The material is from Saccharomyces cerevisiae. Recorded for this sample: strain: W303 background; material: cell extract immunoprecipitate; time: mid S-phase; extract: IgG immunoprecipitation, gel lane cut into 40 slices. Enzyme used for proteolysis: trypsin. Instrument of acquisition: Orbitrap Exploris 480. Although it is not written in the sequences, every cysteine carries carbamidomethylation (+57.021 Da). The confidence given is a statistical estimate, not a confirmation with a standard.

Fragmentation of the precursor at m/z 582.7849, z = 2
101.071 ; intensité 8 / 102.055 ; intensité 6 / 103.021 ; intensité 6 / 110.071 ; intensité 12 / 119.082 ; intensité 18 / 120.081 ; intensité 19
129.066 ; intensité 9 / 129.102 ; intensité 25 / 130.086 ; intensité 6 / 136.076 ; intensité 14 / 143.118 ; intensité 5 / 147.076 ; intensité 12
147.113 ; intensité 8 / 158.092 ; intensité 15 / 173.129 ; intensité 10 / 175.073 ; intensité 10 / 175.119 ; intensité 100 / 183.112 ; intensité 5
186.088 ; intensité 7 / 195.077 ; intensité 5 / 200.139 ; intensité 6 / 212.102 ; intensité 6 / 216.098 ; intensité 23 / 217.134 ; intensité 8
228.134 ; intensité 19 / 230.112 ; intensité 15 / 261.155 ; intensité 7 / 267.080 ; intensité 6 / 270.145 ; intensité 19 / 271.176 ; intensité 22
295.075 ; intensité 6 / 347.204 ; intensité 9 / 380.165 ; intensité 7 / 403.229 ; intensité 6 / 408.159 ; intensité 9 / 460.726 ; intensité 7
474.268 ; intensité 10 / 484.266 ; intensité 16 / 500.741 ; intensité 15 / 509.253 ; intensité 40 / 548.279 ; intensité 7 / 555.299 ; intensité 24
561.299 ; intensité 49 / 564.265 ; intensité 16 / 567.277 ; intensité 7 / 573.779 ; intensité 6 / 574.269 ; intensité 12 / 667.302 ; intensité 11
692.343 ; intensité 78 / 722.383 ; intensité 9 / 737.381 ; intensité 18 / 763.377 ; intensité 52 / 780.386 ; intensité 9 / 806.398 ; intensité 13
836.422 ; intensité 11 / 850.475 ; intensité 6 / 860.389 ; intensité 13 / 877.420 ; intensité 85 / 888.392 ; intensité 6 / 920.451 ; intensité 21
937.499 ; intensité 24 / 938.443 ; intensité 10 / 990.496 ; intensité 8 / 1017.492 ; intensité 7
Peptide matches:
* SSINAMSAVER | 99%
Modified residues: none
Formula: C46H81N15O18S
Precursor error: -4.5 ppm
Bond coverage: 8 of 10
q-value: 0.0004
Protein's organism: Saccharomyces cerevisiae
Residues the ladder does not order: V9-E10
Interpreted peaks:
| m/z | ion |
|---|---|
| 102.055 | immonium E |
| 147.076 | a2 |
| 158.092 | y1-NH3 |
| 175.073 | b2 |
| 175.119 | y1 |
| 186.088 | NA internal |
| 200.139 | IN-CO internal |
| 228.134 | IN internal |
| 270.145 | b3-H2O |
| 403.229 | y3 |
| 474.268 | y4 |
| 561.299 | y5 |
| 573.779 | parent-H2O++ |
| 574.269 | parent-NH3++ |
| 692.343 | y6 |
| 763.377 | y7 |
| 860.389 | y8-NH3 |
| 877.420 | y8 |
| 990.496 | y9 |